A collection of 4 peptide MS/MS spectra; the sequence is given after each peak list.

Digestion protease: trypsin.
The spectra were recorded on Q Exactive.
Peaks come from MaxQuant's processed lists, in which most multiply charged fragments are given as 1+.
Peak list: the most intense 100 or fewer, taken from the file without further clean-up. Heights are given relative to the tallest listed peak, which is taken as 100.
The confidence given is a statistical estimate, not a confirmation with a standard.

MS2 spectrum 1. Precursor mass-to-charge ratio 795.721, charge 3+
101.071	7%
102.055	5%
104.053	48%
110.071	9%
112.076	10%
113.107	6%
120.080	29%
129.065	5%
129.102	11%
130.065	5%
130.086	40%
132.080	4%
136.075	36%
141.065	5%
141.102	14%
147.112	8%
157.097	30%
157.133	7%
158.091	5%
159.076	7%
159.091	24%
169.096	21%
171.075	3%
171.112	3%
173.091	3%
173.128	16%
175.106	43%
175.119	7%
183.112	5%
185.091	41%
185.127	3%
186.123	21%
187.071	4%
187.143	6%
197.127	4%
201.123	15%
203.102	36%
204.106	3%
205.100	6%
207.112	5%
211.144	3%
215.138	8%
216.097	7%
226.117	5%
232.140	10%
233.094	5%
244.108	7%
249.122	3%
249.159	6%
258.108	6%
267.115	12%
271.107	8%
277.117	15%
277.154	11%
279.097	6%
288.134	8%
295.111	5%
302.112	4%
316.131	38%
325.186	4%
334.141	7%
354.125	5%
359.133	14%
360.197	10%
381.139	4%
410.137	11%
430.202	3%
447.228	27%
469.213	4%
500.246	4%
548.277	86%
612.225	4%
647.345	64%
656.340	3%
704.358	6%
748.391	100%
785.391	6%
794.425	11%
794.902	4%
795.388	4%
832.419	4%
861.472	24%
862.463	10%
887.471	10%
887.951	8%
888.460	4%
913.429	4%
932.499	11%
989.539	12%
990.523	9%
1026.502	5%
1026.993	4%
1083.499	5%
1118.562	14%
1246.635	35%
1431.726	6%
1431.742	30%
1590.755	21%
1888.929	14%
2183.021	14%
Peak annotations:
175.119: y1
232.140: y2
360.197: y3
447.228: y4
548.277: y5
647.345: y6
748.391: y7
861.472: y8
932.499: y9
989.539: y10
1118.562: y11
1246.635: y13
1431.742: y14
887.471: y17^2+
1888.929: y18
1026.502: y19^2+
2183.021: y20
203.102: b2
334.141: b3
612.225: b5
158.091: y1-NH3
430.202: y4-NH3
1083.499: y20-NH3^2+
185.091: b2-H2O
316.131: b3-H2O
175.106: a2
129.065: internal-GA
129.102: internal-GV-CO
157.097: internal-GV
157.133: internal-AL-CO
159.076: internal-EG-CO
173.128: internal-TV-CO
183.112: internal-TV-H2O
185.127: internal-AL
187.071: internal-EG
187.143: internal-LT-CO
197.127: internal-LT-H2O
201.123: internal-TV
205.100: internal-TM-CO
215.138: internal-LT
216.097: internal-SQ
233.094: internal-TM
244.108: internal-WG
258.108: internal-GAE
267.115: internal-MY-CO
279.097: internal-YD
295.111: internal-MY
302.112: internal-DW
359.133: internal-DWG
410.137: internal-MYD
101.071: immonium Q
102.055: immonium E
104.053: immonium M
136.075: immonium Y
159.091: immonium W
204.106: b2 iso1
Best hit: TTMYDWGVK[Carbamidomethyl]GAEGALTVTSQGR
Confidence: 0.90
PTMs: carbamidomethylation on K9

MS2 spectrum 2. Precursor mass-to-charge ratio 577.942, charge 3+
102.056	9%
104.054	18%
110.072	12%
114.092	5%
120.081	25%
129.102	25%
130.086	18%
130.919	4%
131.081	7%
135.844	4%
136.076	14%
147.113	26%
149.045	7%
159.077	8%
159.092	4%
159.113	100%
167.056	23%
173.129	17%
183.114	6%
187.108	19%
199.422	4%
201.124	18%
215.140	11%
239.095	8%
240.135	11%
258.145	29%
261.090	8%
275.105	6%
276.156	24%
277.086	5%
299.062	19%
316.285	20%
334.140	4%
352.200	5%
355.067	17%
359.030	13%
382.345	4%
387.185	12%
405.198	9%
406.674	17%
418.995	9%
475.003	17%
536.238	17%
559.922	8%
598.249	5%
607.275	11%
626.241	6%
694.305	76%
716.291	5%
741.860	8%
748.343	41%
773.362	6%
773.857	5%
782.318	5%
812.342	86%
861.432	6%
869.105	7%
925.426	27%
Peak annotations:
147.113: y1
276.156: y2
405.198: y3
536.238: y4
607.275: y5
694.305: y6
773.362: y13^2+
187.108: b2
334.140: b3
598.249: b5
812.342: b7
925.426: b8
129.102: y1-H2O
130.086: y1-NH3
258.145: y2-H2O
387.185: y3-H2O
748.343: b7-CH4SO
861.432: b8-CH4SO
159.113: a2
131.081: internal-SA-CO
159.077: internal-SA
173.129: internal-IS-CO
183.114: internal-IS-H2O
201.124: internal-IS
261.090: internal-ME
102.056: immonium E
104.054: immonium M
773.857: y13^2+ iso1
Best hit: SVM[Oxidation]EIVDLISAMEEK with a sodium ion in place of a proton (+21.982 Da) (unlocalised)
Confidence: 0.90

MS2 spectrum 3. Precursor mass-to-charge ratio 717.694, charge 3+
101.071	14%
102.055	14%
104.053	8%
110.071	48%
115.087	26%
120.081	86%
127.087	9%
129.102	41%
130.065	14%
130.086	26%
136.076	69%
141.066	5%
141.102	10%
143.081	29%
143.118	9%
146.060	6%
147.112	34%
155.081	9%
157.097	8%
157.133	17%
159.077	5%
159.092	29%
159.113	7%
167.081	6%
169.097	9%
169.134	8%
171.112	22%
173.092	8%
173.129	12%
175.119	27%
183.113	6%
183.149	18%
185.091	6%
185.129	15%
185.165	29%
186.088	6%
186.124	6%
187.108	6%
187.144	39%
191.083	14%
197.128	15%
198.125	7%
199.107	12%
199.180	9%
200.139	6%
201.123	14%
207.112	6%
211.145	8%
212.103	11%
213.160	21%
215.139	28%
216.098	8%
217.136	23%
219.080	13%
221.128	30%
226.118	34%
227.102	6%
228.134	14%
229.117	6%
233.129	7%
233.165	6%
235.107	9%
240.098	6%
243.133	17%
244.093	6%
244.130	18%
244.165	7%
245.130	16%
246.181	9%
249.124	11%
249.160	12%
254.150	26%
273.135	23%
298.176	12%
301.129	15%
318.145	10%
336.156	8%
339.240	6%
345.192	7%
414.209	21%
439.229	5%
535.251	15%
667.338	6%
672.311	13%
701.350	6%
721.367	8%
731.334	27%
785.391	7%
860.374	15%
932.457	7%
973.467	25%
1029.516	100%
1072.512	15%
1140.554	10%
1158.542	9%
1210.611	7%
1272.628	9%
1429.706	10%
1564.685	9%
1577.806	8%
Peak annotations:
147.112: y1
535.251: y4
672.311: y5
785.391: y6
932.457: y7
1029.516: y8
1158.542: y9
1429.706: y12
143.081: b2
244.130: b3
129.102: y1-H2O
130.086: y1-NH3
1140.554: y9-H2O
226.118: b3-H2O
115.087: a2
318.145: internal-TFS-H2O
336.156: internal-TFS
102.055: immonium E
104.053: immonium M
110.071: immonium H
120.081: immonium F
Best hit: AATFSMIGTIEPFLHC[Carbamidomethyl]N[Deamidated]LK
Confidence: 0.95
PTMs: carbamidomethylation on C16 and deamidation on N17

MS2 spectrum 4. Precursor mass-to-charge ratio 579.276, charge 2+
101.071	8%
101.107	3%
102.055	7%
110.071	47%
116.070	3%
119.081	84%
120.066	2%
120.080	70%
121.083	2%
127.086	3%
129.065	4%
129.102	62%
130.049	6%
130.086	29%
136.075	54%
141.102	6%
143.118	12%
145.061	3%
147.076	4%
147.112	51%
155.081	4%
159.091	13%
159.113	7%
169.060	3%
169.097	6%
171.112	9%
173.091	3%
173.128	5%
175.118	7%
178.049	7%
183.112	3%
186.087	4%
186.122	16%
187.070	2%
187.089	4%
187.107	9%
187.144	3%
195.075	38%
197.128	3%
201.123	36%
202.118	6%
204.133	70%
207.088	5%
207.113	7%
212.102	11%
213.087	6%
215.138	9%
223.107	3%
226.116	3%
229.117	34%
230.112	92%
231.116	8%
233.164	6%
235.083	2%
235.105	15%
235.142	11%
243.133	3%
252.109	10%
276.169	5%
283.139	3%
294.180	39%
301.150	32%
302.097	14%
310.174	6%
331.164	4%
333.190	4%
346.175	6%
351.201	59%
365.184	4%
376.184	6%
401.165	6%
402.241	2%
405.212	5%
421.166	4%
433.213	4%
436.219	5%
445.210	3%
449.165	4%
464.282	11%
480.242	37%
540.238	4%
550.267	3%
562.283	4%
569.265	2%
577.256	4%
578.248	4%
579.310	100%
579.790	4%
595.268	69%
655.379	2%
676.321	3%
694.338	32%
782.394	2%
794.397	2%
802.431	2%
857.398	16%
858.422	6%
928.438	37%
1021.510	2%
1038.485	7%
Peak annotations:
147.112: y1
294.180: y2
480.242: y4
595.268: y5
694.338: y6
857.398: y7
928.438: y8
230.112: b2
301.150: b3
129.102: y1-H2O
130.086: y1-NH3
276.169: y2-H2O
405.212: y3-H2O
577.256: y5-H2O
676.321: y6-H2O
1038.485: y9-H2O
212.102: b2-H2O
213.087: b2-NH3
283.139: b3-H2O
202.118: a2
169.060: internal-GE-H2O
187.070: internal-GE
207.113: internal-AY-CO
235.105: internal-AY
302.097: internal-N[Deamidated]GE
401.165: internal-VN[Deamidated]GE
449.165: internal-N[Deamidated]GEF
101.071: immonium Q
101.107: immonium K
102.055: immonium E
120.080: immonium F
136.075: immonium Y
121.083: immonium F iso1
231.116: b2 iso1
Best hit: TQAYVN[Deamidated]GEFK
Confidence: 0.99
PTMs: deamidation on N6